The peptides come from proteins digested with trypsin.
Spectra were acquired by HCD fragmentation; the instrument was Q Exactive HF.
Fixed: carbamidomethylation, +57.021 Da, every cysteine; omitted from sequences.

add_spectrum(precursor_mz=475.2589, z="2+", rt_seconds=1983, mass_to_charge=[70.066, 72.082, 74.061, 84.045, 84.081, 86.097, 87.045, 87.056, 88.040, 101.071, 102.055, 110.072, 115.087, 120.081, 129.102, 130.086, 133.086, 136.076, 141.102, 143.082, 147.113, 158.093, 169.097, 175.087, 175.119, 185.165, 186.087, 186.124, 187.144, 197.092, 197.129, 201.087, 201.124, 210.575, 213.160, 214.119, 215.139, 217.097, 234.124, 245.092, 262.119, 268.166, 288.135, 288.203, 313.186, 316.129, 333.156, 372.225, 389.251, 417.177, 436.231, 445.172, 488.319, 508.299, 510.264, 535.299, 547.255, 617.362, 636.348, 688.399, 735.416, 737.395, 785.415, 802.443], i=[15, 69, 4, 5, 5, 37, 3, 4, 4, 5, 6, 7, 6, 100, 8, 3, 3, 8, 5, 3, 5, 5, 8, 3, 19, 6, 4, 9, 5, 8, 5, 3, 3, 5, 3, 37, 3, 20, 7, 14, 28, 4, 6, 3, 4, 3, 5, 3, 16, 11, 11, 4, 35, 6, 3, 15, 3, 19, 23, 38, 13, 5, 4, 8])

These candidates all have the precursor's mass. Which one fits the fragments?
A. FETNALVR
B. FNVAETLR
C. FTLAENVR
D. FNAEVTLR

Answer: D (FNAEVTLR). b and y ions matched: 2 for A, 6 for B, 2 for C and 9 for D.

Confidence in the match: 99%
Explained peaks:
mz,ion
72.082,imm. V
74.061,imm. T
84.045,imm. E-H2O
86.097,imm. L/I
87.056,imm. N
102.055,imm. E
120.081,imm. F
158.093,y1-NH3+
175.119,y1+
186.087,internal NA
187.144,internal TL-CO
197.129,internal TL-H2O
201.087,internal AE
201.124,internal VT
215.139,internal TL
234.124,a2+
245.092,b2-NH3+
262.119,b2+
288.203,y2+
316.129,b3-NH3+
333.156,b3+
372.225,y3-NH3+
389.251,y3+
445.172,b4-NH3+
488.319,y4+
617.362,y5+
688.399,y6+
785.415,y7-NH3+
802.443,y7+